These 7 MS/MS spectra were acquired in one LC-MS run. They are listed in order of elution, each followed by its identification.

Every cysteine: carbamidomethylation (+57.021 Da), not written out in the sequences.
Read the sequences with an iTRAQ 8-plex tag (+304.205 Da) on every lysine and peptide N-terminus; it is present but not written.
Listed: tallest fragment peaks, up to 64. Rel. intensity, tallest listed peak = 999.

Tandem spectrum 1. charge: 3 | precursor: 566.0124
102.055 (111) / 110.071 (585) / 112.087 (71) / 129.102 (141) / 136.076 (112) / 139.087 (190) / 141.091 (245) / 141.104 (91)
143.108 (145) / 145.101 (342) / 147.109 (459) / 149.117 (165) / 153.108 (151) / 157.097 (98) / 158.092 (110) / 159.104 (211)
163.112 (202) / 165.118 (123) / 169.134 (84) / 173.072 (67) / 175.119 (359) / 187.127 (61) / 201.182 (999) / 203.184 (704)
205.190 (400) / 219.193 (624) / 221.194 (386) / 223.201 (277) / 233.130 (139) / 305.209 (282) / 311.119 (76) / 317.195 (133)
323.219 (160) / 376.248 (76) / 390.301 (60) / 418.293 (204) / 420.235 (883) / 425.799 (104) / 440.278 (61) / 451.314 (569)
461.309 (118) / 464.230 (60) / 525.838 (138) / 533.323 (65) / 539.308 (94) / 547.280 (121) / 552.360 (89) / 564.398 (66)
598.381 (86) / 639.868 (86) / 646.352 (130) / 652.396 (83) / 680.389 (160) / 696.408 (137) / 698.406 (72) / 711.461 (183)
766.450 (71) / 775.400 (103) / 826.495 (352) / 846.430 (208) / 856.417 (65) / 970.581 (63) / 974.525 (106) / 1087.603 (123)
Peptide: LKAEVTEAAR
Posterior probability: 90%
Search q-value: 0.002
Interpreted peaks:
102.055 (111) (imm. E) / 110.071 (585) (unknown) / 112.087 (71) (imm. R-NH3) / 129.102 (141) (unknown) / 136.076 (112) (unknown) / 139.087 (190) (unknown) / 141.091 (245) (unknown) / 141.104 (91) (unknown)
143.108 (145) (unknown) / 145.101 (342) (unknown) / 147.109 (459) (unknown) / 149.117 (165) (unknown) / 153.108 (151) (unknown) / 157.097 (98) (unknown) / 158.092 (110) (y1-NH3) / 159.104 (211) (unknown)
163.112 (202) (unknown) / 165.118 (123) (unknown) / 169.134 (84) (unknown) / 173.072 (67) (unknown) / 175.119 (359) (y1) / 187.127 (61) (unknown) / 201.182 (999) (unknown) / 203.184 (704) (unknown)
205.190 (400) (unknown) / 219.193 (624) (unknown) / 221.194 (386) (unknown) / 223.201 (277) (unknown) / 233.130 (139) (unknown) / 305.209 (282) (unknown) / 311.119 (76) (unknown) / 317.195 (133) (y3)
323.219 (160) (unknown) / 376.248 (76) (unknown) / 390.301 (60) (a1) / 418.293 (204) (b1) / 420.235 (883) (unknown) / 425.799 (104) (b2^2) / 440.278 (61) (unknown) / 451.314 (569) (unknown)
461.309 (118) (unknown) / 464.230 (60) (unknown) / 525.838 (138) (b4^2) / 533.323 (65) (unknown) / 539.308 (94) (unknown) / 547.280 (121) (y5) / 552.360 (89) (unknown) / 564.398 (66) (unknown)
598.381 (86) (unknown) / 639.868 (86) (y9^2) / 646.352 (130) (y6) / 652.396 (83) (unknown) / 680.389 (160) (unknown) / 696.408 (137) (unknown) / 698.406 (72) (unknown) / 711.461 (183) (unknown)
766.450 (71) (unknown) / 775.400 (103) (y7) / 826.495 (352) (unknown) / 846.430 (208) (y8) / 856.417 (65) (unknown) / 970.581 (63) (unknown) / 974.525 (106) (unknown) / 1087.603 (123) (unknown)

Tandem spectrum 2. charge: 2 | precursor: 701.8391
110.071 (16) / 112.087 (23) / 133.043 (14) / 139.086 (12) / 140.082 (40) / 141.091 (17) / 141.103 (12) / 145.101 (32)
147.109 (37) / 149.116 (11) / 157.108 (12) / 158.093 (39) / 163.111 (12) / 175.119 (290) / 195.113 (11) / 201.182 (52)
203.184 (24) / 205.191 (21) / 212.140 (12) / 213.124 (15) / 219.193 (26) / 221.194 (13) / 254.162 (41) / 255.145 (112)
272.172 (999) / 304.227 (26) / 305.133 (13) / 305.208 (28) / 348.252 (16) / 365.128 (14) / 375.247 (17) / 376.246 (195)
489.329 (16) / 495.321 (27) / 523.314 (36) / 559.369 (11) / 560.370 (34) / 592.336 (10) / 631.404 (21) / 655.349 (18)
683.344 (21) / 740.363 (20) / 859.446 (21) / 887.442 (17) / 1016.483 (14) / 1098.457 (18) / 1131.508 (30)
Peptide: AFCGFEDPR
Posterior probability: 99%
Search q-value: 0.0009
Interpreted peaks:
110.071 (16) (unknown) / 112.087 (23) (imm. R-NH3) / 133.043 (14) (imm. C(cam)) / 139.086 (12) (unknown) / 140.082 (40) (unknown) / 141.091 (17) (unknown) / 141.103 (12) (unknown) / 145.101 (32) (unknown)
147.109 (37) (unknown) / 149.116 (11) (unknown) / 157.108 (12) (y1-H2O) / 158.093 (39) (y1-NH3) / 163.111 (12) (unknown) / 175.119 (290) (y1) / 195.113 (11) (unknown) / 201.182 (52) (unknown)
203.184 (24) (unknown) / 205.191 (21) (unknown) / 212.140 (12) (unknown) / 213.124 (15) (unknown) / 219.193 (26) (unknown) / 221.194 (13) (unknown) / 254.162 (41) (y2-H2O) / 255.145 (112) (y2-NH3)
272.172 (999) (y2) / 304.227 (26) (unknown) / 305.133 (13) (unknown) / 305.208 (28) (unknown) / 348.252 (16) (a1) / 365.128 (14) (int(FCG)) / 375.247 (17) (unknown) / 376.246 (195) (b1)
489.329 (16) (unknown) / 495.321 (27) (a2) / 523.314 (36) (b2) / 559.369 (11) (unknown) / 560.370 (34) (unknown) / 592.336 (10) (unknown) / 631.404 (21) (unknown) / 655.349 (18) (a3)
683.344 (21) (b3) / 740.363 (20) (b4) / 859.446 (21) (a5) / 887.442 (17) (b5) / 1016.483 (14) (b6) / 1098.457 (18) (unknown) / 1131.508 (30) (b7)

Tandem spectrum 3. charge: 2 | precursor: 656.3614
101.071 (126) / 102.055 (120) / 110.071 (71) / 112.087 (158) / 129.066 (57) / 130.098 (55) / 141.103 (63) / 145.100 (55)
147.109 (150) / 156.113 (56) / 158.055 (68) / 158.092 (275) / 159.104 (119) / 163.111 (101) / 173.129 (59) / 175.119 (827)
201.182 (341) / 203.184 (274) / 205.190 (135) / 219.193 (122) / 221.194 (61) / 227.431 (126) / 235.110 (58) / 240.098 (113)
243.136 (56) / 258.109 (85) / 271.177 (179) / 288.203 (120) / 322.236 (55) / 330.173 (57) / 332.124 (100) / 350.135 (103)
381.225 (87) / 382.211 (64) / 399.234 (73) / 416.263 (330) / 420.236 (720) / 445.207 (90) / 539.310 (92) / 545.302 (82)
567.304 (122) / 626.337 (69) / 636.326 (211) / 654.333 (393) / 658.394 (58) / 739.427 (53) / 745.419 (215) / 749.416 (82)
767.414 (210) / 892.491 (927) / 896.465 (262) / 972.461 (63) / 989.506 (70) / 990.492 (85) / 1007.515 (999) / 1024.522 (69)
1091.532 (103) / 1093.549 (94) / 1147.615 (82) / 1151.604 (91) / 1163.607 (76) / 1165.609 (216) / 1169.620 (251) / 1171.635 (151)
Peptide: DFSLEQLR
Posterior probability: 99%
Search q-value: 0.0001
Interpreted peaks:
101.071 (126) (imm. Q) / 102.055 (120) (imm. E) / 110.071 (71) (unknown) / 112.087 (158) (imm. R-NH3) / 129.066 (57) (unknown) / 130.098 (55) (unknown) / 141.103 (63) (unknown) / 145.100 (55) (unknown)
147.109 (150) (unknown) / 156.113 (56) (unknown) / 158.055 (68) (unknown) / 158.092 (275) (y1-NH3) / 159.104 (119) (unknown) / 163.111 (101) (unknown) / 173.129 (59) (unknown) / 175.119 (827) (y1)
201.182 (341) (unknown) / 203.184 (274) (unknown) / 205.190 (135) (unknown) / 219.193 (122) (unknown) / 221.194 (61) (unknown) / 227.431 (126) (unknown) / 235.110 (58) (unknown) / 240.098 (113) (int(EQ-H2O))
243.136 (56) (unknown) / 258.109 (85) (int(EQ)) / 271.177 (179) (y2-NH3) / 288.203 (120) (y2) / 322.236 (55) (unknown) / 330.173 (57) (unknown) / 332.124 (100) (unknown) / 350.135 (103) (unknown)
381.225 (87) (unknown) / 382.211 (64) (unknown) / 399.234 (73) (y3-NH3) / 416.263 (330) (y3) / 420.236 (720) (b1) / 445.207 (90) (unknown) / 539.310 (92) (a2) / 545.302 (82) (y4)
567.304 (122) (b2) / 626.337 (69) (a3) / 636.326 (211) (b3-H2O) / 654.333 (393) (b3) / 658.394 (58) (y5) / 739.427 (53) (a4) / 745.419 (215) (y6) / 749.416 (82) (b4-H2O)
767.414 (210) (b4) / 892.491 (927) (y7) / 896.465 (262) (b5) / 972.461 (63) (unknown) / 989.506 (70) (unknown) / 990.492 (85) (unknown) / 1007.515 (999) (b6-NH3) / 1024.522 (69) (b6)
1091.532 (103) (unknown) / 1093.549 (94) (unknown) / 1147.615 (82) (unknown) / 1151.604 (91) (unknown) / 1163.607 (76) (unknown) / 1165.609 (216) (unknown) / 1169.620 (251) (unknown) / 1171.635 (151) (unknown)

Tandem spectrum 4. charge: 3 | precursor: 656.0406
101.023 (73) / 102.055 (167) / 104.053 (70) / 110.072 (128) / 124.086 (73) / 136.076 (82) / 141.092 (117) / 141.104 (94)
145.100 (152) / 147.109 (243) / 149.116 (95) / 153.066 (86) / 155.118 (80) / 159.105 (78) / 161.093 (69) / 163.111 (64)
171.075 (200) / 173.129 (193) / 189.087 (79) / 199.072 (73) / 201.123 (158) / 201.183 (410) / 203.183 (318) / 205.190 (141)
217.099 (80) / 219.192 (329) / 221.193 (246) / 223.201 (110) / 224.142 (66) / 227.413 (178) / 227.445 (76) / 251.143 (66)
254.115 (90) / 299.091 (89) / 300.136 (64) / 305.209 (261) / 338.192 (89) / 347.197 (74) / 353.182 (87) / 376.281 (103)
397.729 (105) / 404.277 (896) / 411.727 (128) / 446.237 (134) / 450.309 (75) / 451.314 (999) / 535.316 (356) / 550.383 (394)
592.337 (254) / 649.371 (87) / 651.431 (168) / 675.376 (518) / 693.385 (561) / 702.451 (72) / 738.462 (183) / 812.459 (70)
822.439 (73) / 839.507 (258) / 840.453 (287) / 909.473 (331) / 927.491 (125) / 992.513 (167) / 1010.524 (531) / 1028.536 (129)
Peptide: VMGTFSTVTSTVK
Posterior probability: 99%
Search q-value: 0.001
Interpreted peaks:
101.023 (73) (unknown) / 102.055 (167) (unknown) / 104.053 (70) (imm. M) / 110.072 (128) (unknown) / 124.086 (73) (unknown) / 136.076 (82) (unknown) / 141.092 (117) (unknown) / 141.104 (94) (unknown)
145.100 (152) (unknown) / 147.109 (243) (unknown) / 149.116 (95) (unknown) / 153.066 (86) (unknown) / 155.118 (80) (unknown) / 159.105 (78) (unknown) / 161.093 (69) (int(ST-CO)) / 163.111 (64) (unknown)
171.075 (200) (int(ST-H2O)) / 173.129 (193) (int(TV-CO)) / 189.087 (79) (int(ST)) / 199.072 (73) (unknown) / 201.123 (158) (int(TV)) / 201.183 (410) (unknown) / 203.183 (318) (unknown) / 205.190 (141) (unknown)
217.099 (80) (unknown) / 219.192 (329) (unknown) / 221.193 (246) (unknown) / 223.201 (110) (unknown) / 224.142 (66) (unknown) / 227.413 (178) (unknown) / 227.445 (76) (unknown) / 251.143 (66) (unknown)
254.115 (90) (unknown) / 299.091 (89) (unknown) / 300.136 (64) (unknown) / 305.209 (261) (intact tag) / 338.192 (89) (unknown) / 347.197 (74) (unknown) / 353.182 (87) (unknown) / 376.281 (103) (a1)
397.729 (105) (unknown) / 404.277 (896) (b1) / 411.727 (128) (unknown) / 446.237 (134) (unknown) / 450.309 (75) (unknown) / 451.314 (999) (y1) / 535.316 (356) (b2) / 550.383 (394) (y2)
592.337 (254) (b3) / 649.371 (87) (unknown) / 651.431 (168) (y3) / 675.376 (518) (b4-H2O) / 693.385 (561) (b4) / 702.451 (72) (unknown) / 738.462 (183) (y4) / 812.459 (70) (a5)
822.439 (73) (b5-H2O) / 839.507 (258) (y5) / 840.453 (287) (b5) / 909.473 (331) (b6-H2O) / 927.491 (125) (b6) / 992.513 (167) (unknown) / 1010.524 (531) (b7-H2O) / 1028.536 (129) (b7)

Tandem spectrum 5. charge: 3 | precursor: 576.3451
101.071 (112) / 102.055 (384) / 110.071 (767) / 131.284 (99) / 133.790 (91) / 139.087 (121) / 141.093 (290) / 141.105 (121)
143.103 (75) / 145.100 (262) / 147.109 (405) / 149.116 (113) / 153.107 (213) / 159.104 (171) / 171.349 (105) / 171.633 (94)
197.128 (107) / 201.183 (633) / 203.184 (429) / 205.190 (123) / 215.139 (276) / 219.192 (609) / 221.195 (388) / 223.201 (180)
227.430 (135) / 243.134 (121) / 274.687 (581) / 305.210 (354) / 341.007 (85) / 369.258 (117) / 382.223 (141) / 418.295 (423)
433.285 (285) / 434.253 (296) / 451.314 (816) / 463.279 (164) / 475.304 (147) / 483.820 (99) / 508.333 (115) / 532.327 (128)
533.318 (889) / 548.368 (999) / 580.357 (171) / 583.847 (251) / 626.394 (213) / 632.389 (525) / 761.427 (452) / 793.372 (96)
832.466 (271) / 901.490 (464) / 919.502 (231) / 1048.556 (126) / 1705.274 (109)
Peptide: LDVEASFLPK
Posterior probability: 99%
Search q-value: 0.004
Interpreted peaks:
101.071 (112) (unknown) / 102.055 (384) (imm. E) / 110.071 (767) (unknown) / 131.284 (99) (unknown) / 133.790 (91) (unknown) / 139.087 (121) (unknown) / 141.093 (290) (unknown) / 141.105 (121) (unknown)
143.103 (75) (unknown) / 145.100 (262) (unknown) / 147.109 (405) (unknown) / 149.116 (113) (unknown) / 153.107 (213) (unknown) / 159.104 (171) (unknown) / 171.349 (105) (unknown) / 171.633 (94) (unknown)
197.128 (107) (unknown) / 201.183 (633) (unknown) / 203.184 (429) (unknown) / 205.190 (123) (unknown) / 215.139 (276) (unknown) / 219.192 (609) (unknown) / 221.195 (388) (unknown) / 223.201 (180) (unknown)
227.430 (135) (unknown) / 243.134 (121) (unknown) / 274.687 (581) (y2^2) / 305.210 (354) (intact tag) / 341.007 (85) (unknown) / 369.258 (117) (unknown) / 382.223 (141) (unknown) / 418.295 (423) (b1)
433.285 (285) (unknown) / 434.253 (296) (unknown) / 451.314 (816) (y1) / 463.279 (164) (unknown) / 475.304 (147) (unknown) / 483.820 (99) (unknown) / 508.333 (115) (unknown) / 532.327 (128) (unknown)
533.318 (889) (b2) / 548.368 (999) (y2) / 580.357 (171) (unknown) / 583.847 (251) (unknown) / 626.394 (213) (unknown) / 632.389 (525) (b3) / 761.427 (452) (b4) / 793.372 (96) (unknown)
832.466 (271) (b5) / 901.490 (464) (b6-H2O) / 919.502 (231) (b6) / 1048.556 (126) (b7-H2O) / 1705.274 (109) (unknown)

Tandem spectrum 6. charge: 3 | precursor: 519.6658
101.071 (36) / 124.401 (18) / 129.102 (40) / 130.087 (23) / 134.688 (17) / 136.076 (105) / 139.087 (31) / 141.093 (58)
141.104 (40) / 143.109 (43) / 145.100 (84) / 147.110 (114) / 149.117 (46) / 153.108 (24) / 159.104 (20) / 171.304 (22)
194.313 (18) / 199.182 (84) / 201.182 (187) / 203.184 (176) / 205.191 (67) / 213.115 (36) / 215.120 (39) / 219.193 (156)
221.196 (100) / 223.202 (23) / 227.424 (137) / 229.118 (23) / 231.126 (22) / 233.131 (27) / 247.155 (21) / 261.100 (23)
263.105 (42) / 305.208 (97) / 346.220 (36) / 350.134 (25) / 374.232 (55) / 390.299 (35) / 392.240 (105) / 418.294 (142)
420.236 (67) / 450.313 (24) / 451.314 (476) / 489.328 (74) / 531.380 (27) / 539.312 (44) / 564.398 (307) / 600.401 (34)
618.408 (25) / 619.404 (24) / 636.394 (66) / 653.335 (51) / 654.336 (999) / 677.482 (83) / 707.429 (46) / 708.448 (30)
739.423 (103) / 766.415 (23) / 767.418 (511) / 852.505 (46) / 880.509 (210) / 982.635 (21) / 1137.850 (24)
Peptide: SFDLLILK
Posterior probability: 99%
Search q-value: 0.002
Interpreted peaks:
101.071 (36) (unknown) / 124.401 (18) (unknown) / 129.102 (40) (unknown) / 130.087 (23) (unknown) / 134.688 (17) (unknown) / 136.076 (105) (unknown) / 139.087 (31) (unknown) / 141.093 (58) (unknown)
141.104 (40) (unknown) / 143.109 (43) (unknown) / 145.100 (84) (unknown) / 147.110 (114) (unknown) / 149.117 (46) (unknown) / 153.108 (24) (unknown) / 159.104 (20) (unknown) / 171.304 (22) (unknown)
194.313 (18) (unknown) / 199.182 (84) (unknown) / 201.182 (187) (unknown) / 203.184 (176) (unknown) / 205.191 (67) (unknown) / 213.115 (36) (unknown) / 215.120 (39) (unknown) / 219.193 (156) (unknown)
221.196 (100) (unknown) / 223.202 (23) (unknown) / 227.424 (137) (unknown) / 229.118 (23) (int(DL)) / 231.126 (22) (unknown) / 233.131 (27) (unknown) / 247.155 (21) (unknown) / 261.100 (23) (unknown)
263.105 (42) (unknown) / 305.208 (97) (intact tag) / 346.220 (36) (unknown) / 350.134 (25) (unknown) / 374.232 (55) (unknown) / 390.299 (35) (unknown) / 392.240 (105) (b1) / 418.294 (142) (unknown)
420.236 (67) (unknown) / 450.313 (24) (unknown) / 451.314 (476) (y1) / 489.328 (74) (unknown) / 531.380 (27) (unknown) / 539.312 (44) (b2) / 564.398 (307) (y2) / 600.401 (34) (unknown)
618.408 (25) (unknown) / 619.404 (24) (unknown) / 636.394 (66) (unknown) / 653.335 (51) (unknown) / 654.336 (999) (b3) / 677.482 (83) (y3) / 707.429 (46) (unknown) / 708.448 (30) (unknown)
739.423 (103) (a4) / 766.415 (23) (unknown) / 767.418 (511) (b4) / 852.505 (46) (a5) / 880.509 (210) (b5) / 982.635 (21) (unknown) / 1137.850 (24) (unknown)

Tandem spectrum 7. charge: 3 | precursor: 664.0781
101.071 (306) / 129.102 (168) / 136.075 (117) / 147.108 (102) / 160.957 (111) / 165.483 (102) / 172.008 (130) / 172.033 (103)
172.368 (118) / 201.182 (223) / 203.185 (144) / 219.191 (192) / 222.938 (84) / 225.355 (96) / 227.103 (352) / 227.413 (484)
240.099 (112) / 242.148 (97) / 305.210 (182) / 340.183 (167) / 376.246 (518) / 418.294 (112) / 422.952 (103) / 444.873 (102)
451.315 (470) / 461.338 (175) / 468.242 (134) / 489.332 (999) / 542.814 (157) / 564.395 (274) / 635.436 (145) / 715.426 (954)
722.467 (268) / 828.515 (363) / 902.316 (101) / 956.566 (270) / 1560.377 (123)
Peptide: ALPELQQALSALK
Posterior probability: 99%
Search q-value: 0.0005
Interpreted peaks:
101.071 (306) (imm. Q) / 129.102 (168) (unknown) / 136.075 (117) (unknown) / 147.108 (102) (unknown) / 160.957 (111) (unknown) / 165.483 (102) (unknown) / 172.008 (130) (unknown) / 172.033 (103) (unknown)
172.368 (118) (unknown) / 201.182 (223) (unknown) / 203.185 (144) (unknown) / 219.191 (192) (unknown) / 222.938 (84) (unknown) / 225.355 (96) (unknown) / 227.103 (352) (int(PE)) / 227.413 (484) (unknown)
240.099 (112) (unknown) / 242.148 (97) (int(LQ)) / 305.210 (182) (intact tag) / 340.183 (167) (int(LPE)) / 376.246 (518) (b1) / 418.294 (112) (unknown) / 422.952 (103) (unknown) / 444.873 (102) (unknown)
451.315 (470) (y1) / 461.338 (175) (a2) / 468.242 (134) (int(PELQ)) / 489.332 (999) (b2) / 542.814 (157) (unknown) / 564.395 (274) (y2) / 635.436 (145) (y3) / 715.426 (954) (b4)
722.467 (268) (y4) / 828.515 (363) (b5) / 902.316 (101) (unknown) / 956.566 (270) (b6) / 1560.377 (123) (unknown)

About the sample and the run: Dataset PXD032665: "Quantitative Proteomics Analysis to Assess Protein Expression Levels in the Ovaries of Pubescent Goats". Sample: Capra hircus. Experimental condition: strain: Anhui white goat; material: ovary; itraq mix: prepubertal and pubertal ovaries. Cleaved with trypsin. Instrument = Q Exactive HF.